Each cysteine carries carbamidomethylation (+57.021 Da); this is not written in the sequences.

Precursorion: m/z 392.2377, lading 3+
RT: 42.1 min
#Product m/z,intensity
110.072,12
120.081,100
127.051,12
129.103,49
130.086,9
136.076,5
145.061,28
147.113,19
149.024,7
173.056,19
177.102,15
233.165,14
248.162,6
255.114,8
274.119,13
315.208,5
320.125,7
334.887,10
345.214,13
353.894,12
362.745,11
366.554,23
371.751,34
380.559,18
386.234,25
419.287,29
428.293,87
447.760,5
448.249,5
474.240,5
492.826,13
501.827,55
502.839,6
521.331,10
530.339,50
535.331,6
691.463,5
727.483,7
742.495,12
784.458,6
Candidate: DGFIIRKPTK (99%)
Modifications: none
Chemical formula: C54H91N15O14
Precursor mass error: +3.6 ppm
Bond coverage: 8 of 9
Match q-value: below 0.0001
Residues the ladder does not order: R6-K7
Peak annotations:
120.081 → imm(F)
129.103 → y1-H2O
130.086 → y1-NH3
145.061 → a2
147.113 → y1
173.056 → b2
248.162 → y2
315.208 → y5²⁺
320.125 → b3
334.887 → y8³⁺
345.214 → y3
353.894 → y9³⁺
362.745 → y6-H2O²⁺
371.751 → y6²⁺
386.234 → parent-H2O³⁺
419.287 → y7-H2O²⁺
428.293 → y7²⁺
492.826 → y8-H2O²⁺
501.827 → y8²⁺
521.331 → y9-H2O²⁺
530.339 → y9²⁺
742.495 → y6

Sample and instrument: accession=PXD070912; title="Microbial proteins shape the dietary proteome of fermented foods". Conditions of this sample: material: tempeh; extract: SDS lysate, S-Trap tryptic peptides. Protein cleavage by trypsin. Fragment spectra were generated by HCD and measured on Orbitrap Exploris 480.